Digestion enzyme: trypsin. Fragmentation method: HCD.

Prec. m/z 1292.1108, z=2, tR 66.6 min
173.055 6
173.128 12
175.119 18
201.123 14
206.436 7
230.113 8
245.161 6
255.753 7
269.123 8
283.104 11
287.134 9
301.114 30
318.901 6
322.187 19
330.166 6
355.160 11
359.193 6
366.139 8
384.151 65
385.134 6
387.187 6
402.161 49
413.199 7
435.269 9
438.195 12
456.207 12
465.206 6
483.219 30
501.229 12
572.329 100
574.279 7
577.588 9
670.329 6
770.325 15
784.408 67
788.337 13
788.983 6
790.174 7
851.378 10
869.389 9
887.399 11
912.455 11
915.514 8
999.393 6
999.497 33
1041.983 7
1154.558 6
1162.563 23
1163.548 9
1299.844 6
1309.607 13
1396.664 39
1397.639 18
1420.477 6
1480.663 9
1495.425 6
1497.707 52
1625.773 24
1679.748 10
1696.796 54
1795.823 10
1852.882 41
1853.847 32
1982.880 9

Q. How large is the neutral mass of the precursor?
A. By the relation M = (m/z − 1.00728) × 2, M is 2582.207 Da.

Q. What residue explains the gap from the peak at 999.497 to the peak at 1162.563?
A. Gap: 163.066 | Match: tyrosine (Y) | Residue mass: 163.063

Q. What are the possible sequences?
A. N(deam)GQTVTEGVAQTSFYSQPDHLFR
Confidence: near certain

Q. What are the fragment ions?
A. y(1) at 175.119, y(2) at 322.187, y(3) at 435.269, y(4) at 572.329, y(6) at 784.408, y(7) at 912.455, y(8) at 999.497, y(9) at 1162.563, y(11) at 1396.664, y(12) at 1497.707, y(13) at 1625.773, y(14) at 1696.796, y(16) at 1852.882, y(18)++ at 1041.983, b(2) at 173.055, b(3) at 301.114, b(4) at 402.161, b(5) at 501.229, b(8) at 788.337, b(9) at 887.399, y(5)-NH3 at 670.329, y(12)-NH3 at 1480.663, b(3)-H2O at 283.104, b(4)-H2O at 384.151, b(4)-NH3 at 385.134, b(5)-H2O at 483.219, b(8)-H2O at 770.325, b(9)-H2O at 869.389, int TV-CO at 173.128, int TV at 201.123, int QT at 230.113, int GQT-H2O at 269.123, int GQT at 287.134, int VTE at 330.166, int VTEG at 387.187